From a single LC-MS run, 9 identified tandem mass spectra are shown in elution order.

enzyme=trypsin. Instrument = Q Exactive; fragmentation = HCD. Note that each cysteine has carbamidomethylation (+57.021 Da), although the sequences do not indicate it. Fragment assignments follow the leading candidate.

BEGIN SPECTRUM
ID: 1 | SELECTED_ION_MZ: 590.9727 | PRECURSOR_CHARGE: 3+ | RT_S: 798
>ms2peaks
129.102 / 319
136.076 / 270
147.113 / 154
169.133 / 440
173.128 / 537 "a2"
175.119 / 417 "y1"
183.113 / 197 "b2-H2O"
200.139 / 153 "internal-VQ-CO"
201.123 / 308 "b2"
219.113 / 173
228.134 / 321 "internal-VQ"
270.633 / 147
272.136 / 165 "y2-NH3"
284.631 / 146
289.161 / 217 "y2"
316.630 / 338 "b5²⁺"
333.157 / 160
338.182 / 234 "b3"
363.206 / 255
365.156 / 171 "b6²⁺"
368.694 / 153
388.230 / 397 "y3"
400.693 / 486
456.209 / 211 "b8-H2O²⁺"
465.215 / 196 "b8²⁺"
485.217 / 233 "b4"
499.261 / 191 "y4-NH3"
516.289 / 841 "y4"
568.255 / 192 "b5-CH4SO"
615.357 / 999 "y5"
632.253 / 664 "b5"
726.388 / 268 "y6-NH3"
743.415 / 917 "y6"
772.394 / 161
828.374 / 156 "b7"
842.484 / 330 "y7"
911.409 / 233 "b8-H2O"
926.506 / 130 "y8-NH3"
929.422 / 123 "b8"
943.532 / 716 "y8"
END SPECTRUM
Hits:
#1 TVHM[Oxidation]M[Oxidation]PVTVQVQVNR (0.99)
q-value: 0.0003

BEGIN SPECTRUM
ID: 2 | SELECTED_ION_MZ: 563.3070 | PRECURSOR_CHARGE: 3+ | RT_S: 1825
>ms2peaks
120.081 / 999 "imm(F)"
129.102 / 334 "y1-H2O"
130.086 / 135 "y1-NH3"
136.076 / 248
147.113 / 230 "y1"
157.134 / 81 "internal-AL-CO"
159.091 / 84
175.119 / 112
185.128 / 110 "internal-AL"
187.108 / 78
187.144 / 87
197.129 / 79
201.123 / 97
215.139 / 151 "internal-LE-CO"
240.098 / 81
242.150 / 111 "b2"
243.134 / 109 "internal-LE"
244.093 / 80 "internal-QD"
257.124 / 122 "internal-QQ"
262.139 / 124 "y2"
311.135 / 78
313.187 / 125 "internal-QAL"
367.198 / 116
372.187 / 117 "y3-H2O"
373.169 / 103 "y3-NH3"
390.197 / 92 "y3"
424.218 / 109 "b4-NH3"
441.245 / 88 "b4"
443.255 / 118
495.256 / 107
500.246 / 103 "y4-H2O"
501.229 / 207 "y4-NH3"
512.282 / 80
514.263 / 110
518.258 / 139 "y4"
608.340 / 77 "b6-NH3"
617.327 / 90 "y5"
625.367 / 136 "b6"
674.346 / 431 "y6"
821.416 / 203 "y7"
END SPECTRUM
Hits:
#1 LQQALALEFGVQQDK (0.98)
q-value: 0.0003

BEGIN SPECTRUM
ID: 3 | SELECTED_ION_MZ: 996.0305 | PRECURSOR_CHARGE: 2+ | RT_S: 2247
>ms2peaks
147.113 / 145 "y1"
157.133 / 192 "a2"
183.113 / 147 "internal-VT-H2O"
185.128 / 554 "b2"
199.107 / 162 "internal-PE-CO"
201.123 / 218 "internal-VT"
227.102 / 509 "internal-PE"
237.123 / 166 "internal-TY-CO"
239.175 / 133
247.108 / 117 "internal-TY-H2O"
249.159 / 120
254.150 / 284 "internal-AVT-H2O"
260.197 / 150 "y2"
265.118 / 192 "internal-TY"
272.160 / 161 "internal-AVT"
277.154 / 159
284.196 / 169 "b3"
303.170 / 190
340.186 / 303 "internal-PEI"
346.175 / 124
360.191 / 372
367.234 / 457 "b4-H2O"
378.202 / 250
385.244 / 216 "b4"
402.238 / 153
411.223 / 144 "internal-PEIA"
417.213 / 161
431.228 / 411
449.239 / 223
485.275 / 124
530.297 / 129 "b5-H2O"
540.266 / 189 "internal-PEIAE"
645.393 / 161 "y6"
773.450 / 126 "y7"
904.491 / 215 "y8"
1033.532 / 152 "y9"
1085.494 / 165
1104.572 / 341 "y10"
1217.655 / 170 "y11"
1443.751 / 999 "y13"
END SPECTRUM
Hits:
#1 LAVTYPEIAEMQTNAVIK (0.99)
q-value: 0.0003

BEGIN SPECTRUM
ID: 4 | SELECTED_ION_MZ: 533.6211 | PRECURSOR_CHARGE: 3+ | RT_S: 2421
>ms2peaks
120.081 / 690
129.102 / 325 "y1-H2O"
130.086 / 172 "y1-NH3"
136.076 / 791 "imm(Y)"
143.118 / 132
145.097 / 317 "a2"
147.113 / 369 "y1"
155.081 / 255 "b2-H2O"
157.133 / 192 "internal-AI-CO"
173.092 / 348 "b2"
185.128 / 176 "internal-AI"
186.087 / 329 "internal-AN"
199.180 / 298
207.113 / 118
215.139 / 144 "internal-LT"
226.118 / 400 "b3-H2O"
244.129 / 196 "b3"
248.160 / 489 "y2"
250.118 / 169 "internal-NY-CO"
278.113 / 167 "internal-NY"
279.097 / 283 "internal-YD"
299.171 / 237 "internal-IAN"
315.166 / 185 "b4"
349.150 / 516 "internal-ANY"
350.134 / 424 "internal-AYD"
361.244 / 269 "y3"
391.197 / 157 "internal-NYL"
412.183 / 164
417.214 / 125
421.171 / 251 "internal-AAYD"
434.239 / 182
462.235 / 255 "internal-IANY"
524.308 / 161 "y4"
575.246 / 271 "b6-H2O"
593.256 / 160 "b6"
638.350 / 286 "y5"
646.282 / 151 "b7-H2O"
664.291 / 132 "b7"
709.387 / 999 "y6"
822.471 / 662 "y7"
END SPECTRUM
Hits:
#1 ATAAYDAIIANYLTK (0.99)
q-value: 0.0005

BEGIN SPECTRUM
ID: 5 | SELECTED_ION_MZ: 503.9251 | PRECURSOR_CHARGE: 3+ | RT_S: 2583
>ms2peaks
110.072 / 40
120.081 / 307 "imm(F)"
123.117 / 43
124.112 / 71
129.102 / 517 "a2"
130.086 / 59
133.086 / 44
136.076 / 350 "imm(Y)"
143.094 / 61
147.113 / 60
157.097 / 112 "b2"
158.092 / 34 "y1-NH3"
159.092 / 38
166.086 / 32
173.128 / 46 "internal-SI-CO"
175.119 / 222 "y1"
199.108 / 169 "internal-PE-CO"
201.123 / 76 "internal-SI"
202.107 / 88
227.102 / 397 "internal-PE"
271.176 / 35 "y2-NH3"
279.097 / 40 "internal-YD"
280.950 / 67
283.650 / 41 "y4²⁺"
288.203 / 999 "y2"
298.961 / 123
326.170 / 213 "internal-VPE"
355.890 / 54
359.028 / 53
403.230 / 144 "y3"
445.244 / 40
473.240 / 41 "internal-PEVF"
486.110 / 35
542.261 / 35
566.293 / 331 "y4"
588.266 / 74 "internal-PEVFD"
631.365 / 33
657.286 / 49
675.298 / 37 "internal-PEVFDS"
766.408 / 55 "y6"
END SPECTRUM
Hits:
#1 GVPEVFDSIYDIR (0.99)
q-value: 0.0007

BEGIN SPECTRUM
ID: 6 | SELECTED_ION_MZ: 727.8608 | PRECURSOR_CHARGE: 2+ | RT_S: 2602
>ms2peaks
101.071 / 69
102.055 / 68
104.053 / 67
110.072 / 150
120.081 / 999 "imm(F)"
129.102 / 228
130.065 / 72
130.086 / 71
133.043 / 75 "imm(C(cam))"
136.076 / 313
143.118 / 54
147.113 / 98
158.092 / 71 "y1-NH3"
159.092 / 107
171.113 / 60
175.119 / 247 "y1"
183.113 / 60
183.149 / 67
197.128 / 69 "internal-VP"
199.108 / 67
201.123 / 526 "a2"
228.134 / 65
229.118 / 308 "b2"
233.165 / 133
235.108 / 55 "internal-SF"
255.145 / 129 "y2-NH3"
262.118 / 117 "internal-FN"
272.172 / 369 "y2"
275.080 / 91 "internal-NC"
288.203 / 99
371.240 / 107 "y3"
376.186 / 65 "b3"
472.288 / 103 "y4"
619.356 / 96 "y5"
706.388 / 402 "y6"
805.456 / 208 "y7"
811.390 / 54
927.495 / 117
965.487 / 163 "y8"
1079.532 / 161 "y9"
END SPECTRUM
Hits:
#1 DLFNCVSFTVPR (0.99)
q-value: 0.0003

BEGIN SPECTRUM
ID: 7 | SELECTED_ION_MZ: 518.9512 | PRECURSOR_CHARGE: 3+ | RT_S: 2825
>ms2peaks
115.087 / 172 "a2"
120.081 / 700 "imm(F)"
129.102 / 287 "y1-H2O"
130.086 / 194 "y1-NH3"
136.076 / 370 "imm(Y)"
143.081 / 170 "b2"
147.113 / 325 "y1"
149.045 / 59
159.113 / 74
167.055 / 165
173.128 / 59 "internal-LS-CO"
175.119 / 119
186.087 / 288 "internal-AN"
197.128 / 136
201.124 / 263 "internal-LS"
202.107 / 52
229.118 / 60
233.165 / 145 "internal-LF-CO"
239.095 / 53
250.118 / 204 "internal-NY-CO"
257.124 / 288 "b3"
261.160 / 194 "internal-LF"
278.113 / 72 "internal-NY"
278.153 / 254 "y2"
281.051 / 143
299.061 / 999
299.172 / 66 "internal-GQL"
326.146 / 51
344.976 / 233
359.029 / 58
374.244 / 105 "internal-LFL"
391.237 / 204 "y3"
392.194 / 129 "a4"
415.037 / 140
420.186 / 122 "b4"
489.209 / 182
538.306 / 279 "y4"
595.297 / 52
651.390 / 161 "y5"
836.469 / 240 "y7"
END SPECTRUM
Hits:
#1 AANYLSVGQLFLMK (0.99)
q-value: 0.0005

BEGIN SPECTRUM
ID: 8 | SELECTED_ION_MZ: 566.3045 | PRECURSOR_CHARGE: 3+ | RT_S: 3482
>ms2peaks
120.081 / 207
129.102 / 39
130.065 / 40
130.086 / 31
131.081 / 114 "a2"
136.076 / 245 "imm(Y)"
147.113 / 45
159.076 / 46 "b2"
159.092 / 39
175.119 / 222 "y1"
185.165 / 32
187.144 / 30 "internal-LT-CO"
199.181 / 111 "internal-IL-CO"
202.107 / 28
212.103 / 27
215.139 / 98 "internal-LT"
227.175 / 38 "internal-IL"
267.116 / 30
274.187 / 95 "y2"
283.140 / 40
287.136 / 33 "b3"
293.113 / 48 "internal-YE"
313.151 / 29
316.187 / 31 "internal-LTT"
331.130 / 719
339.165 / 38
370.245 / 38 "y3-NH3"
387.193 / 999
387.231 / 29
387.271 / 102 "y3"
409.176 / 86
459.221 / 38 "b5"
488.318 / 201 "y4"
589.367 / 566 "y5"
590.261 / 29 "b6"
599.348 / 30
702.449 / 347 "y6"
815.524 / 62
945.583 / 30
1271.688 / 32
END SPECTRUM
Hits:
#1 SAQTAMYEILTTLVR (0.99)
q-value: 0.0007

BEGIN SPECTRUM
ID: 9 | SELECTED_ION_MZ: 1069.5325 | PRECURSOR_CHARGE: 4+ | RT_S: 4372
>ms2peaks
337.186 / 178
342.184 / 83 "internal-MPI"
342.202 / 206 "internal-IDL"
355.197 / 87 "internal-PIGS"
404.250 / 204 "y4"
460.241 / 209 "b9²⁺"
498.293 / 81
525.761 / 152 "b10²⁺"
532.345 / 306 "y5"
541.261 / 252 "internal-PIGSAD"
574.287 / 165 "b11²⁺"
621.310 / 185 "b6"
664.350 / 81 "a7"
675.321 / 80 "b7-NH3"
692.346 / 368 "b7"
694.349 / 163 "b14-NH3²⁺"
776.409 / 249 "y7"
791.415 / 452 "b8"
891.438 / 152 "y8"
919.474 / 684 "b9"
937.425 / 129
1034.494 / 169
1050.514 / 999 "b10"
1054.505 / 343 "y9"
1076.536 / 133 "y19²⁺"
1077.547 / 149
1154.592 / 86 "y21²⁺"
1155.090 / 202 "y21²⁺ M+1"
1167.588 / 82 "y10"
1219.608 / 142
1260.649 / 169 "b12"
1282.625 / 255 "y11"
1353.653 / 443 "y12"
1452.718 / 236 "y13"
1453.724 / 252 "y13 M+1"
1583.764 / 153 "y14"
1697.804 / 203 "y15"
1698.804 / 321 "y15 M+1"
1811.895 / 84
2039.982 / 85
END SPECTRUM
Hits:
#1 LNANAHAVQMPIGSADTFEGVIDLINMVADIYDEDKLGSK (0.99)
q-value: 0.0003